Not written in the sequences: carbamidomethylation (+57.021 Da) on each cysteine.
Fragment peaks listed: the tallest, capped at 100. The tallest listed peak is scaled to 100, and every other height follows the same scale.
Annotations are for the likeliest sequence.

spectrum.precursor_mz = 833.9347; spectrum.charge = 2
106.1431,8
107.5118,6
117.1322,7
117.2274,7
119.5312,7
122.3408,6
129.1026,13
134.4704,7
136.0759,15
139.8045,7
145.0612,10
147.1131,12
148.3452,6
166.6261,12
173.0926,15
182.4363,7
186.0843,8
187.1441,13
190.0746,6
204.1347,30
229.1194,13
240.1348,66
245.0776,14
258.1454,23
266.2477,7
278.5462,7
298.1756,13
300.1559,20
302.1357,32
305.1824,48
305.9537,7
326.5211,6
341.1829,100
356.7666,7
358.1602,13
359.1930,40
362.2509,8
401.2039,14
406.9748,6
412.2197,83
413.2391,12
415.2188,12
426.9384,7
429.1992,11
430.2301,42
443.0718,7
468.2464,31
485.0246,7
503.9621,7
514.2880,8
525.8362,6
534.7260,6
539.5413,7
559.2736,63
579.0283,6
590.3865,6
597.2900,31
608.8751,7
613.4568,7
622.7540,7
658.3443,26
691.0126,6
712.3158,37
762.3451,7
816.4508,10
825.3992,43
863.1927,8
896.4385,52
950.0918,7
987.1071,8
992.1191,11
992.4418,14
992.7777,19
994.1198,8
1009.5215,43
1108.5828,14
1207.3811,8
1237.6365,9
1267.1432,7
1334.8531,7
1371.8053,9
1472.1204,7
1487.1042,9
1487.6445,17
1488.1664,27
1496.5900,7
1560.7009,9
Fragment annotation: 147.1131 is y1 +K, 204.1347 is y2 +G, 305.1824 is y3 +T, 468.2464 is y4 +Y, 597.2900 is y5 +E, 712.3158 is y6 +D, 825.3992 is y7 +I, 896.4385 is y8 +A, 1009.5215 is y9 +L, 1108.5828 is y10 +V, 1237.6365 is y11 +E, 145.0612 is b1 +(carb)-T, 258.1454 is b2 +I, 359.1930 is b3 +T, 430.2301 is b4 +A, 559.2736 is b5 +E, 658.3443 is b6 +V, 129.1026 is y1-H2O, 240.1348 is b2-H2O, 341.1829 is b3-H2O, 412.2197 is b4-H2O, 173.0926 is internal-TA, 229.1194 is internal-EV, 245.0776 is internal-DE, 300.1559 is internal-AEV, 302.1357 is internal-TAE, 358.1602 is internal-IDE, 401.2039 is internal-TAEV, 413.2391 is internal-AEVL, 415.2188 is internal-ITAE, 429.1992 is internal-AIDE, 136.0759 is imm Y
Putative IDs:
* (carb)-TITAEVLAIDEYTGK (confident)
Chemical formula: C73H119N17O27
Precursor error: +5.2 ppm
Bonds covered: 14 of 14
Neutral mass: 1665.855 Da
Residues whose order the peaks leave open: none

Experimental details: Source species: Homo sapiens. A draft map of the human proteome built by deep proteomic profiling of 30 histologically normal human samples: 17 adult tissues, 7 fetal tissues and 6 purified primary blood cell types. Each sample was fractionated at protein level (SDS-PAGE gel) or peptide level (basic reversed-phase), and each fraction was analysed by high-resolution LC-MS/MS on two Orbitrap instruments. Sample details: clinical group: histologically normal; time: adult; material: esophagus; extract: basic reversed-phase peptide fractionation; method: basic reversed-phase fractionation, LTQ Orbitrap Velos; fraction: 08. The enzyme used for digestion was trypsin. Fragmentation was carried out by HCD.